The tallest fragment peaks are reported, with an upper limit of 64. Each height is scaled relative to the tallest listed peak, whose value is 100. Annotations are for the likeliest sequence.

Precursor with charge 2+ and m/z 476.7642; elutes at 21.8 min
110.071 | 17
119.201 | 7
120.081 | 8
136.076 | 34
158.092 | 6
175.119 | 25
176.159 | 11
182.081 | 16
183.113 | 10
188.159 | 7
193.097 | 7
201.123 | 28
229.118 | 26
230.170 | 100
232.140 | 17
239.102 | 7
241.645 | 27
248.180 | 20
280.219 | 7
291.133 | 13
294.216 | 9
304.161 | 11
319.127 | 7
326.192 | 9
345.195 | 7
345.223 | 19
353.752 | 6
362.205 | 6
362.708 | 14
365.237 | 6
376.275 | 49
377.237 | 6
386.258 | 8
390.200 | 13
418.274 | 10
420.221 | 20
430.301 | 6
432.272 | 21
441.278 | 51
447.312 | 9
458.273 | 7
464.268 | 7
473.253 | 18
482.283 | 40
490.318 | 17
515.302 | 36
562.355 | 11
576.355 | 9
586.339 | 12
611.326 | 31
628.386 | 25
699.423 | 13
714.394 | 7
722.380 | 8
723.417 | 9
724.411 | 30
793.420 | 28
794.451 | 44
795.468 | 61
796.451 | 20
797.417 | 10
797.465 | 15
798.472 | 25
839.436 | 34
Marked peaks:
y1: 175.12
y2: 232.14
y3: 345.22
y4: 482.28
y4(2+): 241.65
y5: 611.33
y6: 724.41
y6(2+): 362.71
y7: 839.44
y7(2+): 420.22
b2: 229.12
y1-17: 158.09
y4-18: 464.27
a2: 201.12
immonium H: 110.07
Likeliest peptide: IDLEHLGR (0.99)
PTMs: none; Formula: C41H69N13O13; Theoretical neutral mass: 951.5138 Da; Precursor error: +0.1 ppm; Explained intensity: 29%; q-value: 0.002

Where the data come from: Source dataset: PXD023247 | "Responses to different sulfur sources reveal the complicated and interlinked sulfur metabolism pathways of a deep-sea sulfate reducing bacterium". Sample origin: Oceanidesulfovibrio marinus. Sample conditions: run type: fraction series; strain: CS1; material: cells. The proteins had been digested by trypsin. Fragmentation was carried out by HCD, with Q Exactive Plus as the instrument.